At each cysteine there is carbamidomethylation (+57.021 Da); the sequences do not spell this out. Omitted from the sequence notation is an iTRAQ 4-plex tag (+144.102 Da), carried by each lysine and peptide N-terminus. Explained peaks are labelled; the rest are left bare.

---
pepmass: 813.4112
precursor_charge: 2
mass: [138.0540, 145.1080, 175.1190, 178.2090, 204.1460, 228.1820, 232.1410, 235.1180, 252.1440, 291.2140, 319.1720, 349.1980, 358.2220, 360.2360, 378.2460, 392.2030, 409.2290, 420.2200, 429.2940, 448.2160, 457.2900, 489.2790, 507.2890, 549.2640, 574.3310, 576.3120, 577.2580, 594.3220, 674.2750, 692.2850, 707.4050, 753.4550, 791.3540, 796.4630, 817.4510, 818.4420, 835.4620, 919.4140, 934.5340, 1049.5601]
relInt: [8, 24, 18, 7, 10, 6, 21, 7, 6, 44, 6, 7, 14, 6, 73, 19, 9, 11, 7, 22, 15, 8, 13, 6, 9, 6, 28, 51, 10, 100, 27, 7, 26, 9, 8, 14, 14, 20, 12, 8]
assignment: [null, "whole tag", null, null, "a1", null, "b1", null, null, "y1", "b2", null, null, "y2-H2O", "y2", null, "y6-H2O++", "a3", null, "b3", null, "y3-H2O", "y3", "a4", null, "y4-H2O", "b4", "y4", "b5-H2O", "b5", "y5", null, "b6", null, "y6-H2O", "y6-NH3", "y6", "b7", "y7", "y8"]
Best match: SSEEDVQLSESK, 0.99
Bonds covered: 11 of 11
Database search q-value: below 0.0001
Source protein: Thioredoxin domain-containing protein 2 (Txndc2, Q6P902)
Location: 385-396
Species: Mus musculus
Residues the ladder does not order: none

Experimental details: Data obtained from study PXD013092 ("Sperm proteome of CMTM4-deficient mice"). The biological source of the sample is Mus musculus. Sample conditions: material: sperm; itraq mix: Cmtm4 knockout and wild type. Digestion enzyme: trypsin. The data come from Q Exactive.